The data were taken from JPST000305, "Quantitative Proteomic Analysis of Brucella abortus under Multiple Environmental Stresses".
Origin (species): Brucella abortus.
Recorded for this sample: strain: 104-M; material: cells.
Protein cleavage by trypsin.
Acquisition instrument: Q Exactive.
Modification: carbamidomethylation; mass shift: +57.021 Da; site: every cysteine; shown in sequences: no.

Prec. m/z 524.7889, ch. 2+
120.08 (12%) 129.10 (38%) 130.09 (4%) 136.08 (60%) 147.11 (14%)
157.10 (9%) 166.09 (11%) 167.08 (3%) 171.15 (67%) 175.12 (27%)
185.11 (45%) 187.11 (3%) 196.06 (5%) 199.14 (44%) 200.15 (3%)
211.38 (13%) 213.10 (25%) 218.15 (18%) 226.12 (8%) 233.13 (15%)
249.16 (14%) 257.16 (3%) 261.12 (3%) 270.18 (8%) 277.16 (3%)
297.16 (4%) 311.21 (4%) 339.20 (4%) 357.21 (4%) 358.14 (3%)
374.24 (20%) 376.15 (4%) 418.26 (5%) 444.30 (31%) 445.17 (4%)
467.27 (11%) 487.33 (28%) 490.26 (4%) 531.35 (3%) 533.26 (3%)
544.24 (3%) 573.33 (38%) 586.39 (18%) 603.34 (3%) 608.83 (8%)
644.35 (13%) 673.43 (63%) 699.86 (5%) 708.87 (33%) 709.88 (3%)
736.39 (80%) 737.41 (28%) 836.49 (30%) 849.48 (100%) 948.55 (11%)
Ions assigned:
147.11	y1
218.15	y2
374.24	y4
487.33	y5
586.39	y6
673.43	y7
836.49	y8
467.27	y9^2
376.15	b3
129.10	y1-H2O
130.09	y1-NH3
357.21	y4-NH3
358.14	b3-H2O
445.17	b4-H2O
544.24	b5-H2O
270.18	int VLG
136.08	Imm-Y
Best candidate: DPYSVLGVAK
Match probability: 99%
Chemical formula: C48H77N11O15; Precursor error: +3.0 ppm; Explained intensity: 32%; Bond coverage: 8 of 9; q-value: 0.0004; Protein: Chaperone protein DnaJ, hypothetical (BruAb1_0441, Q57EU7); Taxon: Brucella abortus; Precursor neutral mass: 1047.563 Da